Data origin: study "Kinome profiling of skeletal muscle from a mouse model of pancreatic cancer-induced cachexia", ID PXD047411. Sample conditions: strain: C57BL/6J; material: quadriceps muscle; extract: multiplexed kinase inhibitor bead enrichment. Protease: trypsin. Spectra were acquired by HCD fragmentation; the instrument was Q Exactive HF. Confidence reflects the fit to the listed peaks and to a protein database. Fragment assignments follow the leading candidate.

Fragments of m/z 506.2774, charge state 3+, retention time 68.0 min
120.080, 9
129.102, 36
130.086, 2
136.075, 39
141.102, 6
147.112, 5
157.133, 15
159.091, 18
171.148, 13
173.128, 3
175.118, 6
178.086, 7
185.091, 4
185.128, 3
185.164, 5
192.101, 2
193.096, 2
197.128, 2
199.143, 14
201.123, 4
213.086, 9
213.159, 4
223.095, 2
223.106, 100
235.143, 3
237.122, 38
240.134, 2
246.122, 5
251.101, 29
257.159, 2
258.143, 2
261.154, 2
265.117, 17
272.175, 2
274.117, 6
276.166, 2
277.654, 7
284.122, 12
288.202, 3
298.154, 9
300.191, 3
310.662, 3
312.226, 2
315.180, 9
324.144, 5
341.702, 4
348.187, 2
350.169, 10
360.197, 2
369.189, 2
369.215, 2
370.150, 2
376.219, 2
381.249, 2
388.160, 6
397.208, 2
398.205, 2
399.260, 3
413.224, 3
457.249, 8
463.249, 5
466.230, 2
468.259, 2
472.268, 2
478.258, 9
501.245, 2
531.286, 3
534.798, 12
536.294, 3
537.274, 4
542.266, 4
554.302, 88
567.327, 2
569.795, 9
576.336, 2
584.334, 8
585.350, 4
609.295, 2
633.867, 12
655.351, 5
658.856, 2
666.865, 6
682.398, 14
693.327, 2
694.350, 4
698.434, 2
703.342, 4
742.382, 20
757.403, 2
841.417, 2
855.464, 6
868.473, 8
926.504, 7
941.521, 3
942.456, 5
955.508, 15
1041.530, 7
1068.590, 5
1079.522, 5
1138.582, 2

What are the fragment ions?
mz,ion
175.118,y1 +R
360.197,y3 +GQ
457.249,y4 +P
554.302,y5 +P
277.654,y5^2
682.398,y6 +K
341.702,y6^2
868.473,y7 +W
955.508,y8 +S
478.258,y8^2
1068.590,y9 +L
534.798,y9^2
584.334,y10^2 +V
633.867,y11^2 +V
251.101,b2 +SY
350.169,b3 +V
537.274,y5-NH3
223.106,a2
171.148,int. VV-CO
173.128,int. LS-CO
185.164,int. VL-CO
199.143,int. VV
201.123,int. LS
213.159,int. VL
246.122,int. SW-CO
274.117,int. SW
300.191,int. VLS
312.226,int. VVL
315.180,int. WK
399.260,int. VVLS
136.075,imm(Y)
159.091,imm(W)

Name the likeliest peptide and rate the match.
SYVVLSWKPPGQR
Confidence in the match: 99%

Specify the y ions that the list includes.
y1, y3, y4, y5, y6, y7, y8, y9, y10 and y11.